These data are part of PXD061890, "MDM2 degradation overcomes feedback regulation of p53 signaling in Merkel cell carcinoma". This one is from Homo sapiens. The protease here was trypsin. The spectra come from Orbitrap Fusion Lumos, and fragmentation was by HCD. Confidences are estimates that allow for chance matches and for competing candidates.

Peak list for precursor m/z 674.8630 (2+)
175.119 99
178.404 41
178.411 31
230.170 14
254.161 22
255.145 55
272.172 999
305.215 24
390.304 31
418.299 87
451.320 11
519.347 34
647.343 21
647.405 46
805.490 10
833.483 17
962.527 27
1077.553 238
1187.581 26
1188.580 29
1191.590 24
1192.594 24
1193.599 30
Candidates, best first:
  [TMTpro]-ITQWEDPR	almost certain, 99%
Modified residues: a TMTpro tag on the N-terminus
Elemental formula: C54[13C]7H94N14[15N]2O18
Matched intensity: 87%
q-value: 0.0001
Order not fixed by the main ion series: none
Peak labels:
  175.119 y1
  254.161 y2-H2O
  255.145 y2-NH3
  272.172 y2
  305.215 tag ion
  390.304 a1
  418.299 b1
  519.347 b2
  647.405 b3
  805.490 a4
  833.483 b4
  962.527 b5
  1077.553 b6